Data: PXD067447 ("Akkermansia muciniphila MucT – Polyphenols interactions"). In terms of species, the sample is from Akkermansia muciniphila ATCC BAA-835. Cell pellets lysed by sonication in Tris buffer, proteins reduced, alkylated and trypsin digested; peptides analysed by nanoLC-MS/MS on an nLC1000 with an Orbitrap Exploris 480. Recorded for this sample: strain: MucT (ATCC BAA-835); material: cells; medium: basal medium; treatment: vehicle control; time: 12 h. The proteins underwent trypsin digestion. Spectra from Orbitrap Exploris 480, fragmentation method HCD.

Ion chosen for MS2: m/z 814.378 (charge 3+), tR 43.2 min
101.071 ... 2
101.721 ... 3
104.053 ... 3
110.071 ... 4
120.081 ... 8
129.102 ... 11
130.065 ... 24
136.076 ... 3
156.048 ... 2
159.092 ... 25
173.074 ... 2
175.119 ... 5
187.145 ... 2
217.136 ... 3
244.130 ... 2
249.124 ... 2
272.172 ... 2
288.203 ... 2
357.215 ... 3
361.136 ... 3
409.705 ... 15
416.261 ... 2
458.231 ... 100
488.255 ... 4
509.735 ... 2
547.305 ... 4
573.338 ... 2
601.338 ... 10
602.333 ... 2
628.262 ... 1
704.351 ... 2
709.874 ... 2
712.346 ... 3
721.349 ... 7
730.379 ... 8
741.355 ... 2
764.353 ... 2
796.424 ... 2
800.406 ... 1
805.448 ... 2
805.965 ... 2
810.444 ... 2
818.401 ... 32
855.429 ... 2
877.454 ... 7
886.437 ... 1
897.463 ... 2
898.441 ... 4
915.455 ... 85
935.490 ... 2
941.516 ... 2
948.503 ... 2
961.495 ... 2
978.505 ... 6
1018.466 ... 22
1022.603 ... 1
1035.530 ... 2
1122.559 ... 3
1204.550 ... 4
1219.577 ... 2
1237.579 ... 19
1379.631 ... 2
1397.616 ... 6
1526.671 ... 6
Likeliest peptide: KDLMIEFTGSDWCPPC[Propionamide]MQLR
P(correct): 90%
Molecular formula: C106H165N27O31S4; Calculated monoisotopic mass: 2440.1048 Da; Share of listed intensity explained: 79%; Backbone bonds with an ion: 18 of 19; Source protein: Thioredoxin domain (Amuc_0147, B2ULU7); Position in protein: 39-58; Stretches of unproven order: K1-D2
Peak assignments:
101.071 ... 2 <imm Q>
101.721 ... 3 <unknown>
104.053 ... 3 <imm M>
110.071 ... 4 <unknown>
120.081 ... 8 <imm F>
129.102 ... 11 <unknown>
130.065 ... 24 <unknown>
136.076 ... 3 <unknown>
156.048 ... 2 <unknown>
159.092 ... 25 <imm W>
173.074 ... 2 <unknown>
175.119 ... 5 <y1>
187.145 ... 2 <unknown>
217.136 ... 3 <unknown>
244.130 ... 2 <b2>
249.124 ... 2 <internal FT>
272.172 ... 2 <unknown>
288.203 ... 2 <y2>
357.215 ... 3 <b3>
361.136 ... 3 <internal TGSD>
409.705 ... 15 <y6++>
416.261 ... 2 <y3>
458.231 ... 100 <y7++>
488.255 ... 4 <b4>
509.735 ... 2 <y8++>
547.305 ... 4 <y4>
573.338 ... 2 <unknown>
601.338 ... 10 <b5>
602.333 ... 2 <unknown>
628.262 ... 1 <internal PPC[Propionamide]MQ>
704.351 ... 2 <unknown>
709.874 ... 2 <unknown>
712.346 ... 3 <unknown>
721.349 ... 7 <y5>
730.379 ... 8 <b6>
741.355 ... 2 <unknown>
764.353 ... 2 <unknown>
796.424 ... 2 <unknown>
800.406 ... 1 <unknown>
805.448 ... 2 <unknown>
805.965 ... 2 <unknown>
810.444 ... 2 <unknown>
818.401 ... 32 <y6>
855.429 ... 2 <unknown>
877.454 ... 7 <b7>
886.437 ... 1 <unknown>
897.463 ... 2 <unknown>
898.441 ... 4 <unknown>
915.455 ... 85 <y7>
935.490 ... 2 <unknown>
941.516 ... 2 <unknown>
948.503 ... 2 <unknown>
961.495 ... 2 <unknown>
978.505 ... 6 <b8>
1018.466 ... 22 <y8>
1022.603 ... 1 <unknown>
1035.530 ... 2 <b9>
1122.559 ... 3 <b10>
1204.550 ... 4 <y9>
1219.577 ... 2 <b11-H2O>
1237.579 ... 19 <b11>
1379.631 ... 2 <unknown>
1397.616 ... 6 <unknown>
1526.671 ... 6 <b13>